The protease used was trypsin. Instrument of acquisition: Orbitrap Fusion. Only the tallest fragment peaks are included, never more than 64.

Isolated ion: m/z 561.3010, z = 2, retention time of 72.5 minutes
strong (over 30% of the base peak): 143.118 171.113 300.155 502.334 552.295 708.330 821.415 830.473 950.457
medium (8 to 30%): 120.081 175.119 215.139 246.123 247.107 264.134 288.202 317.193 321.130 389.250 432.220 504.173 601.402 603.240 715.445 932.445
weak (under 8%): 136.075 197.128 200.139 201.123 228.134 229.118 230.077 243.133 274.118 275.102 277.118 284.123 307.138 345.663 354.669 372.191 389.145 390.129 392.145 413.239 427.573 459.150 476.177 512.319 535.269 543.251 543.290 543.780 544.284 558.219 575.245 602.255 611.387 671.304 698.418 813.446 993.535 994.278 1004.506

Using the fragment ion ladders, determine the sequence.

Neutral mass 1120.587 Da (precursor m/z 561.3010, 2+).

y series read C-terminus first; origin at water plus a proton (19.018):
y1 175.119: +156.101 = R
y2 288.202: +113.083 = L/I
y3 389.250: +101.048 = T
y4 502.334: +113.084 = L/I
y5 601.402: +99.068 = V
y6 715.445: +114.043 = N
y7 830.473: +115.028 = D
y8 993.535: +163.062 = Y
MH+ minus the last y ion: 128.06 = Q

The peptide that matches is QYDNVLTLR, with a calculated mass of 1120.588 Da. The steps do not tell L from I, so the letters chosen there are not shown by the ladders.

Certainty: secure, 99%
Fragment annotation: 136.075 imm. Y, 175.119 y1, 264.134 a2, 274.118 b2-18, 275.102 b2-17, 288.202 y2, 389.145 b3-18, 389.250 y3, 390.129 b3-17, 502.334 y4, 504.173 b4-17, 552.295 precursor-18^2+, 601.402 y5, 602.255 b5-18, 603.240 b5-17, 698.418 y6-17, 715.445 y6, 813.446 y7-17, 830.473 y7, 993.535 y8